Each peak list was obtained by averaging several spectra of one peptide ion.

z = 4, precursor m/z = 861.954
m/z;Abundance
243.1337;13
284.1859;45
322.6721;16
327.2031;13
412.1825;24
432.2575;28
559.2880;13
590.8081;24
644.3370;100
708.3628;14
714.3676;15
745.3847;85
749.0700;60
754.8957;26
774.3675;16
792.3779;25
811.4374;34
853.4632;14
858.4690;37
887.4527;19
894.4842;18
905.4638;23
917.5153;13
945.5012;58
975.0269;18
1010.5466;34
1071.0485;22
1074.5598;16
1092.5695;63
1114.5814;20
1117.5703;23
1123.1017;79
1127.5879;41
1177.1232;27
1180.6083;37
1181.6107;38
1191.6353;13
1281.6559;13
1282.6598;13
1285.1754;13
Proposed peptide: IRYKAFDGYWGTKPQIDTLVFSITPDASVR 90%
Mods: none
Chemical formula: C160H242N40O45
Calculated mass: 3443.7878 Da
Explained intensity: 47%
Source protein: Dipeptide-binding protein (dppA, P23847)
Protein positions: 224-253
Stretches of unproven order: I1-D7, G8-T18, P25-D26, A27-R30
Interpreted peaks:
322.6721,y6++
327.2031,TKP internal
432.2575,y4+
644.3370,y6+
714.3676,b18+++
745.3847,y7+
858.4690,y8+
894.4842,b7+
945.5012,y9+
1071.0485,b18++
1074.5598,y10-H2O+
1092.5695,y10+
1127.5879,b19++
1177.1232,b20++
1191.6353,y11+
1285.1754,b22-H2O++

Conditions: The biological material was derived from Escherichia coli. Fragmentation = HCD.